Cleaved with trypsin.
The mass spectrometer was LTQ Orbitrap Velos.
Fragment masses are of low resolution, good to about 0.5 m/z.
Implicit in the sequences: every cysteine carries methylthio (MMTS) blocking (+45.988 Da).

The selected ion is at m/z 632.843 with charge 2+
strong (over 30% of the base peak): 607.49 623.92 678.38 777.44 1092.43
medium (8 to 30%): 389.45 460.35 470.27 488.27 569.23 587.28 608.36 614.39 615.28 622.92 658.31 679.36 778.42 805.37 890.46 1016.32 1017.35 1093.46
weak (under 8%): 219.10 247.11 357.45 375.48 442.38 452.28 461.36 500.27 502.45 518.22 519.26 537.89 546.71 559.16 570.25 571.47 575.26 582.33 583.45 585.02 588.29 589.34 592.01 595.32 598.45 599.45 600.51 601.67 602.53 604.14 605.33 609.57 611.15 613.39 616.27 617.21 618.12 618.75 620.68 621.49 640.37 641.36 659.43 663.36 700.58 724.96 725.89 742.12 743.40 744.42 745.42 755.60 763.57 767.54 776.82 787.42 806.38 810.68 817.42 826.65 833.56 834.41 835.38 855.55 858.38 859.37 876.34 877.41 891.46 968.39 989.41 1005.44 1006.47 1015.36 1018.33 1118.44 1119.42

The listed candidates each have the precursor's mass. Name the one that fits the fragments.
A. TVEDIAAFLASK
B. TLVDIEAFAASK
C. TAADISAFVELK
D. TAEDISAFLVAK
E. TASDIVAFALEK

Candidate E, TASDIVAFALEK. Matched fragment ions of the b and y series: 3 for A, 3 for B, 10 for C, 6 for D and 18 for E.

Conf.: confident
Annotated peaks: 389.45 (y7 2+ or y3), 460.35 (y4), 461.36 (y4 isotope), 470.27 (b5-H2O), 488.27 (b5), 569.23 (b6-H2O), 570.25 (b6-H2O isotope), 587.28 (b6), 588.29 (b6 isotope), 607.49 (y5), 608.36 (y5 isotope), 623.92 (p-H2O 2+), 640.37 (b7-H2O), 641.36 (b7-H2O isotope), 658.31 (b7), 659.43 (b7 isotope), 678.38 (y6), 679.36 (y6 isotope), 777.44 (y7), 778.42 (y7 isotope), 787.42 (b8-H2O), 805.37 (b8), 806.38 (b8 isotope), 858.38 (b9-H2O), 859.37 (b9-H2O isotope), 876.34 (b9), 877.41 (b9 isotope), 890.46 (y8), 891.46 (y8 isotope), 989.41 (b10), 1092.43 (y10), 1093.46 (y10 isotope), 1118.44 (b11), 1119.42 (b11 isotope)